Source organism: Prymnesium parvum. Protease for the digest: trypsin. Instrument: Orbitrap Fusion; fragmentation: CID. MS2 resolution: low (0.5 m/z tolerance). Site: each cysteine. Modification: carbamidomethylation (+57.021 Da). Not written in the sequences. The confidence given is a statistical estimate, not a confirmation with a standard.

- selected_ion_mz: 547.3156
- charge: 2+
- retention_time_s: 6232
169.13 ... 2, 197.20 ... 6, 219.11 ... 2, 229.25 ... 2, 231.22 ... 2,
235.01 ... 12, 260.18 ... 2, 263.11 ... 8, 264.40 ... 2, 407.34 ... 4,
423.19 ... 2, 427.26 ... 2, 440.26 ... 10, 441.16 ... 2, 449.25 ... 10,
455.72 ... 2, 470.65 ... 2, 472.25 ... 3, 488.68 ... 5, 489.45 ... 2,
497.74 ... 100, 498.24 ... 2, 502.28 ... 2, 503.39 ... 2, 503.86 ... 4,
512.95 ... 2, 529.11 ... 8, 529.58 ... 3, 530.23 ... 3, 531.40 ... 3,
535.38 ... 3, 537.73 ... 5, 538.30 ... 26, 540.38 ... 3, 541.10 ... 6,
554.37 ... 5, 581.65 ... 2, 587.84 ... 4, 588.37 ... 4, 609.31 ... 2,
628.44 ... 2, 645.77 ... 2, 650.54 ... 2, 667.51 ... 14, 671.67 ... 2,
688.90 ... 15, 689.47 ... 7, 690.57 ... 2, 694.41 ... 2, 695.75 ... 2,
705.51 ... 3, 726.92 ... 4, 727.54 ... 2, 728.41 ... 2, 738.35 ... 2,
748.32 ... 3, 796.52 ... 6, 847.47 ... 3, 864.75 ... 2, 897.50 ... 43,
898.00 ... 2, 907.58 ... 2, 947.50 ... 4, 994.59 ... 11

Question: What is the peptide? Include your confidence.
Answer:
1. VPTELFFLK	very strong

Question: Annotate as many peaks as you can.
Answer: 497.74 y8²⁺; 897.50 y7; 538.30 parent-H2O²⁺; 667.51 y5; 994.59 y8; 440.26 y7-H2O²⁺; 449.25 y7²⁺; 197.20 b2; 796.52 y6; 554.37 y4; 947.50 b8; 407.34 y3; 540.38 b5

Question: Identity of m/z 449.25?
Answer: Identity of m/z 449.25: y7²⁺ - the last 7 residues (TELFFLK), charge 2+.